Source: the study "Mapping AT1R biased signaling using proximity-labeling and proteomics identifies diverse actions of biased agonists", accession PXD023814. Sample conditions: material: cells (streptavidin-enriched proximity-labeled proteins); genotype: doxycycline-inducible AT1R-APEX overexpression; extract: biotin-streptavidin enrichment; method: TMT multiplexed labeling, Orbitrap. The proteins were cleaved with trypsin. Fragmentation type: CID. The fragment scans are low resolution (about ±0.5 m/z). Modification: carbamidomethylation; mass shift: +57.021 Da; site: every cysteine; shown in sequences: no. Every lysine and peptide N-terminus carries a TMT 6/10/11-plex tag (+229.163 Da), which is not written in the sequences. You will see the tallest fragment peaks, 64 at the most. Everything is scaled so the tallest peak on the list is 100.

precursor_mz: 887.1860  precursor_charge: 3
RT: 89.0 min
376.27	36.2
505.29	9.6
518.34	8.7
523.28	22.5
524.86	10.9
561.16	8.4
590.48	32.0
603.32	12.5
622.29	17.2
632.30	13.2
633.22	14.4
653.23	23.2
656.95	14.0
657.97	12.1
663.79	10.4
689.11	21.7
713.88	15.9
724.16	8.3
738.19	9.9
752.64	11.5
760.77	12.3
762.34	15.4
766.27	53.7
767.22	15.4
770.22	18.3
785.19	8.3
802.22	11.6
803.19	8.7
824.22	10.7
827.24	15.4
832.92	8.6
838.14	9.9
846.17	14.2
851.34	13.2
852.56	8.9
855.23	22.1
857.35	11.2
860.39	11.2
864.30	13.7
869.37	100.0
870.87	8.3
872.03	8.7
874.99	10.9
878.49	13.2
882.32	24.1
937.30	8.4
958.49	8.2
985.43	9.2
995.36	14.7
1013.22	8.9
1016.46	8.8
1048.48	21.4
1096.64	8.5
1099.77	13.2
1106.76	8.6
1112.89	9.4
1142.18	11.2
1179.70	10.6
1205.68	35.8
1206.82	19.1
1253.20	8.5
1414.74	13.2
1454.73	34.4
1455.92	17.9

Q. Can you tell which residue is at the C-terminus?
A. Lysine (K)

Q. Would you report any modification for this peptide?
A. Negative.

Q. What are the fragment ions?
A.
* 376.27 = y1 +K
* 523.28 = y2 +F
* 622.29 = y3 +V
* 785.19 = y4 +Y
* 882.32 = y5 +P
* 995.36 = y6 +L
* 1205.68 = y8 +PI
* 603.32 = y8²⁺
* 870.87 = y12²⁺
* 653.23 = b4
* 766.27 = b5 +L
* 1048.48 = b8 +GPQ
* 1179.70 = b9 +M
* 590.48 = b9²⁺
* 663.79 = b10²⁺ +F
* 1454.73 = b11 +Q
* 832.92 = b13²⁺ +PI
* 505.29 = y2-H2O
* 864.30 = y5-H2O
* 767.22 = b5 isotope
* 1206.82 = y8 isotope
* 1455.92 = b11 isotope

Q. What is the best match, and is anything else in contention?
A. VNPILGPQMFQPILPYVFK, confident, 99%

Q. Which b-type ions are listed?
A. b4, b5, b8, b9, b10, b11 and b13.

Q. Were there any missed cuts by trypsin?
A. None.

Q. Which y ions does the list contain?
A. y1, y2, y3, y4, y5, y6, y8 and y12.

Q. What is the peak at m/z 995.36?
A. The annotation at m/z 995.36 is y6, which stands for the last 6 residues (LPYVFK), charge 1+.